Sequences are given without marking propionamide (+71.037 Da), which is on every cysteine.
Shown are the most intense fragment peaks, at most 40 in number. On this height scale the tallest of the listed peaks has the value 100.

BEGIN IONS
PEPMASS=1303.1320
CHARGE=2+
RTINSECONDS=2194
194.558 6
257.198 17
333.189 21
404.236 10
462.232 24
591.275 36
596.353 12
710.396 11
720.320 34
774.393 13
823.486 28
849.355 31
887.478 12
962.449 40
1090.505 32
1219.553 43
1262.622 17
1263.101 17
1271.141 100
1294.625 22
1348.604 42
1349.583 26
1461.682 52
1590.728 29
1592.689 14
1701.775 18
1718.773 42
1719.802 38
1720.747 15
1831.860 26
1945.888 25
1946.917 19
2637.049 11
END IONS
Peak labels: 333.189 (y3); 462.232 (y4); 591.275 (y5); 720.320 (y6); 849.355 (y7); 962.449 (y8); 1090.505 (y9); 1219.553 (y10); 1348.604 (y11); 1461.682 (y12); 1590.728 (y13); 1718.773 (y14); 1831.860 (y15); 1945.888 (y16); 257.198 (b2); 404.236 (b3); 774.393 (b6); 887.478 (b7); 1701.775 (y14-NH3); 596.353 (b5-CH4SO); 710.396 (b6-CH4SO); 823.486 (b7-CH4SO); 1294.625 (parent-NH3^2+)
Top hit: KKM[Oxidation]QQNIQELEEQLEEEESAR
Probability correct: 99%
Chemical formula: C106H177N31O43S; Calculated monoisotopic mass: 2604.2337 Da; Mass error: +6.0 ppm; Taxon: Homo sapiens; Neutral mass: 2604.249 Da; Order not fixed by the main ion series: S19-R21

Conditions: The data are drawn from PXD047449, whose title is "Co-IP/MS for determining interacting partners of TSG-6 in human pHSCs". Species of origin: Homo sapiens. The sample: material: primary hepatic stellate cells; treatment: vehicle (PBS); time: 2 h; extract: anti-His tag co-immunoprecipitation. Proteins were cut into peptides with trypsin. Acquisition details: instrument Orbitrap Fusion, fragmentation HCD.